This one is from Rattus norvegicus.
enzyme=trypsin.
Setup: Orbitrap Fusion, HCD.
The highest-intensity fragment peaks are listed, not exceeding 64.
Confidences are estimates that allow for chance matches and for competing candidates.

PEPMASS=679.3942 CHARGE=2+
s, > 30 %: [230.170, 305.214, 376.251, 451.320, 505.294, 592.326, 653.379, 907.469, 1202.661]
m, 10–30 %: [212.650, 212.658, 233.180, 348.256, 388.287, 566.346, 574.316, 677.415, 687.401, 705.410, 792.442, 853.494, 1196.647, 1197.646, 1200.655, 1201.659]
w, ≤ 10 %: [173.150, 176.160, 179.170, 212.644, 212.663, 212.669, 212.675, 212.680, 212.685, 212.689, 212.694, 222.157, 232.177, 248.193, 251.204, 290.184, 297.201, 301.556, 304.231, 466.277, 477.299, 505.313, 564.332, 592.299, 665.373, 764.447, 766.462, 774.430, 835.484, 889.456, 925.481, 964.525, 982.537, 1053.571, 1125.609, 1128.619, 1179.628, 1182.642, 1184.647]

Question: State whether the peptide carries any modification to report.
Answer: Reportable modification: yes; a TMTpro tag on the N-terminus and a TMTpro tag on K7.

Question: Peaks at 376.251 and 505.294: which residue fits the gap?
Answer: Gap: 129.043 | Match: glutamate (E) | Residue mass: 129.043

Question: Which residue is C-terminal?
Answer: K (lysine).

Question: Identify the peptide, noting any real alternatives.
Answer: (tmtpro)-AESLSDK(tmtpro) [99%]

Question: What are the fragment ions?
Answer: 451.32: y1, 566.35: y2, 653.38: y3, 766.46: y4, 853.49: y5, 982.54: y6, 376.25: b1, 505.29: b2, 592.33: b3, 705.41: b4, 792.44: b5, 907.47: b6, 835.48: y5-H2O, 964.53: y6-H2O, 574.32: b3-H2O, 687.40: b4-H2O, 774.43: b5-H2O, 889.46: b6-H2O, 348.26: a1, 477.30: a2, 564.33: a3, 677.42: a4, 764.45: a5, 305.21: intact tag